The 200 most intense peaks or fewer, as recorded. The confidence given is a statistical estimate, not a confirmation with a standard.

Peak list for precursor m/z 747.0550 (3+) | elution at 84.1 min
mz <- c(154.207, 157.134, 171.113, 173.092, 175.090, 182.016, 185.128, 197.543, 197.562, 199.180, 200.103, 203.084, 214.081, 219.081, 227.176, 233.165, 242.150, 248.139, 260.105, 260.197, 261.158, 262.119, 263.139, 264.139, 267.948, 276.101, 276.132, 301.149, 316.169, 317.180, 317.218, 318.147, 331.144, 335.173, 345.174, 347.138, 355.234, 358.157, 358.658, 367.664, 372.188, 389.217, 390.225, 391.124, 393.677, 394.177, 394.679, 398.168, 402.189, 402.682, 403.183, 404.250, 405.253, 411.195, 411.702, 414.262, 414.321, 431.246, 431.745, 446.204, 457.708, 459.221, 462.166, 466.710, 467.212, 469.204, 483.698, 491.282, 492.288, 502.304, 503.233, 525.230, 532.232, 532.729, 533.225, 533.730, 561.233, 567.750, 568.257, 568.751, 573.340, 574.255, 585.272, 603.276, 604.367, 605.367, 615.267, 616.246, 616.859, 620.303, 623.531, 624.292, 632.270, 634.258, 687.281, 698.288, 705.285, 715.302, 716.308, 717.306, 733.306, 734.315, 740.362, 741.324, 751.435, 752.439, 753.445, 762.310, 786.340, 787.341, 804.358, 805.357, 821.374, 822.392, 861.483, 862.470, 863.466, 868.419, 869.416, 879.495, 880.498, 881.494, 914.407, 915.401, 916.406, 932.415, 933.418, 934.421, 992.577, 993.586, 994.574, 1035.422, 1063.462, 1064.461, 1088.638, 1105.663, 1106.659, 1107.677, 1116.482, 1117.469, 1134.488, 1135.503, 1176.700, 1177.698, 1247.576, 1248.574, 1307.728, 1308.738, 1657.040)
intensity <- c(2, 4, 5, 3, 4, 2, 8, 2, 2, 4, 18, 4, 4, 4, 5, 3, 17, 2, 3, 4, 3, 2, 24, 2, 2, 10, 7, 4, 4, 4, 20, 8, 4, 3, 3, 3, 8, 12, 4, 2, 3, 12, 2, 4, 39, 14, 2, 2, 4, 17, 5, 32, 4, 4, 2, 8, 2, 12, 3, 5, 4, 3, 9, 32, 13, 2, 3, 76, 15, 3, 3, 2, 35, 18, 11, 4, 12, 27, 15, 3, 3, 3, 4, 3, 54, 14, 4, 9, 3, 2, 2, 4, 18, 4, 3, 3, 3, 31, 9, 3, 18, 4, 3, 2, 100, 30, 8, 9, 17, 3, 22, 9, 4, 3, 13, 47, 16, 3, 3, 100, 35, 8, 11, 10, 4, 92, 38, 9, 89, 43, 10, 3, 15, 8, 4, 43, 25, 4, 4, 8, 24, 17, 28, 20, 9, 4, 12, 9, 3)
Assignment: VAM(ox)QDATAQMALLQFISSGLK
Probability correct: 99%
PTMs: oxidation on M3
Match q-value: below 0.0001
Organism: Drosophila melanogaster
Order not fixed by the main ion series: V1-A2, T7-A8, L20-K21
Peak assignments: internal AL-CO 157.134, b2 171.113, internal AT 173.092, internal MA-CO 175.090, internal AL 185.128, internal LL-CO 199.180, internal AQ 200.103, internal MA 203.084, internal AM(ox) 219.081, internal LL 227.176, internal FI-CO 233.165, internal LQ 242.150, internal QF-CO 248.139, internal QM 260.105, y2 260.197, internal FI 261.158, internal M(ox)Q 276.101, internal QF 276.132, internal TAQ 301.149, internal MAL 316.169, y3 317.218, b3 318.147, internal AQM 331.144, internal AM(ox)Q 347.138, internal LLQ 355.234, internal ATAQ 372.188, internal LQF 389.217, internal LQF isotope 390.225, y4 404.250, y4 isotope 405.253, y8-H2O 2+ 431.246, y8-H2O 2+ isotope 431.745, b4 446.204, internal AM(ox)QD 462.166, y5 491.282, y5 isotope 492.288, internal LLQF 502.304, b5 561.233, y6 604.367, y6 isotope 605.367, b6 632.270, b7-H2O 715.302, b7-H2O isotope 716.308, b7-H2O 2nd isotope 717.306, b8-CH4SO 740.362, y7 751.435, y7 isotope 752.439, y7 2nd isotope 753.445, b8-H2O 786.340, b8-H2O isotope 787.341, b8 804.358, b8 isotope 805.357, y8-H2O 861.483, y8-NH3 862.470, b9-CH4SO 868.419, y8 879.495, y8 isotope 880.498, y8 2nd isotope 881.494, b9-H2O 914.407, b9 932.415, b9 isotope 933.418, b9 2nd isotope 934.421, y9 992.577, y9 isotope 993.586, b10 1063.462, b10 isotope 1064.461, y10-NH3 1088.638, y10 1105.663, y10 isotope 1106.659, b11-H2O 1116.482, b11-NH3 1117.469, b11 1134.488, y11 1176.700, y11 isotope 1177.698, b12 1247.576, b12 isotope 1248.574, y12 1307.728, y12 isotope 1308.738

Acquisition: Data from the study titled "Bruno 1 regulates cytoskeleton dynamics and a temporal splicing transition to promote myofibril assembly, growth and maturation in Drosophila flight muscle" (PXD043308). The sample originates from Drosophila melanogaster. Dissected flight muscle (30 flies per sample) processed with iST kit (trypsin); peptides separated on 25 cm C18 nanoLC column, 100 min gradient; Q Exactive HF, data-dependent top-10 acquisition, label-free. Sample details: material: flight muscle. Protease: trypsin. Recorded with HCD fragmentation (instrument: Q Exactive HF).